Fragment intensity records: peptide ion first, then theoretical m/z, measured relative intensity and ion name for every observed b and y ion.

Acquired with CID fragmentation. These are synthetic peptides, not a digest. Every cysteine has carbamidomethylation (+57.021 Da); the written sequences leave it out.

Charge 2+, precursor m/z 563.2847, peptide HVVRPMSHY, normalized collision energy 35
- MZ:182.081; int:1; assignment:y1
- MZ:237.135; int:37; assignment:b2
- MZ:269.110; int:1; assignment:y4++
- MZ:295.182; int:1; assignment:b5++
- MZ:319.140; int:10; assignment:y2
- MZ:336.203; int:4; assignment:b3
- MZ:360.702; int:1; assignment:b6++
- MZ:395.687; int:1; assignment:y6++
- MZ:404.218; int:2; assignment:b7++
- MZ:406.172; int:5; assignment:y3
- MZ:445.221; int:1; assignment:y7++
- MZ:472.748; int:100; assignment:b8++
- MZ:492.304; int:15; assignment:b4
- MZ:494.755; int:11; assignment:y8++
- MZ:537.213; int:1; assignment:y4
- MZ:589.357; int:1; assignment:b5
- MZ:634.265; int:12; assignment:y5
- MZ:720.397; int:10; assignment:b6
- MZ:790.366; int:13; assignment:y6
- MZ:807.429; int:14; assignment:b7
- MZ:889.435; int:80; assignment:y7
- MZ:944.488; int:4; assignment:b8
- MZ:988.503; int:17; assignment:y8

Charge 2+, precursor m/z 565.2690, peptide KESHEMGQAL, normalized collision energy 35
- MZ:203.139; int:4; assignment:y2
- MZ:258.145; int:1; assignment:b2
- MZ:306.143; int:1; assignment:b5++
- MZ:331.198; int:1; assignment:y3
- MZ:345.177; int:1; assignment:b3
- MZ:388.219; int:5; assignment:y4
- MZ:393.184; int:1; assignment:y7++
- MZ:400.174; int:2; assignment:b7++
- MZ:436.700; int:1; assignment:y8++
- MZ:464.203; int:41; assignment:b8++
- MZ:482.236; int:15; assignment:b4
- MZ:499.722; int:100; assignment:b9++
- MZ:501.221; int:2; assignment:y9++
- MZ:519.260; int:8; assignment:y5
- MZ:611.278; int:12; assignment:b5
- MZ:648.302; int:4; assignment:y6
- MZ:742.319; int:16; assignment:b6
- MZ:785.361; int:3; assignment:y7
- MZ:799.340; int:5; assignment:b7
- MZ:872.393; int:4; assignment:y8
- MZ:927.399; int:12; assignment:b8
- MZ:998.436; int:2; assignment:b9
- MZ:1001.436; int:3; assignment:y9

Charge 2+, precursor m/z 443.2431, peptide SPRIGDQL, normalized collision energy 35
- MZ:132.102; int:4; assignment:y1
- MZ:185.092; int:2; assignment:b2
- MZ:256.153; int:1; assignment:b5++
- MZ:260.160; int:8; assignment:y2
- MZ:313.666; int:11; assignment:b6++
- MZ:341.193; int:17; assignment:b3
- MZ:351.201; int:1; assignment:y6++
- MZ:375.187; int:4; assignment:y3
- MZ:377.696; int:100; assignment:b7++
- MZ:399.727; int:8; assignment:y7++
- MZ:432.209; int:4; assignment:y4
- MZ:454.277; int:14; assignment:b4
- MZ:511.299; int:9; assignment:b5
- MZ:545.293; int:14; assignment:y5
- MZ:626.326; int:27; assignment:b6
- MZ:701.394; int:5; assignment:y6
- MZ:754.384; int:37; assignment:b7
- MZ:798.447; int:1; assignment:y7

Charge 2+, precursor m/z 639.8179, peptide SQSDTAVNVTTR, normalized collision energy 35
- MZ:216.098; int:25; assignment:b2
- MZ:276.167; int:11; assignment:y2
- MZ:303.130; int:6; assignment:b3
- MZ:345.201; int:1; assignment:y6++
- MZ:377.214; int:51; assignment:y3
- MZ:418.157; int:11; assignment:b4
- MZ:431.243; int:1; assignment:y8++
- MZ:476.283; int:16; assignment:y4
- MZ:519.205; int:14; assignment:b5
- MZ:532.273; int:1; assignment:y10++
- MZ:590.242; int:93; assignment:b6
- MZ:590.326; int:93; assignment:y5
- MZ:596.302; int:3; assignment:y11++
- MZ:689.310; int:87; assignment:b7
- MZ:689.394; int:87; assignment:y6
- MZ:760.431; int:37; assignment:y7
- MZ:803.353; int:6; assignment:b8
- MZ:861.479; int:28; assignment:y8
- MZ:902.421; int:27; assignment:b9
- MZ:976.506; int:23; assignment:y9
- MZ:1003.469; int:8; assignment:b10
- MZ:1063.538; int:100; assignment:y10
- MZ:1104.517; int:3; assignment:b11
- MZ:1191.596; int:1; assignment:y11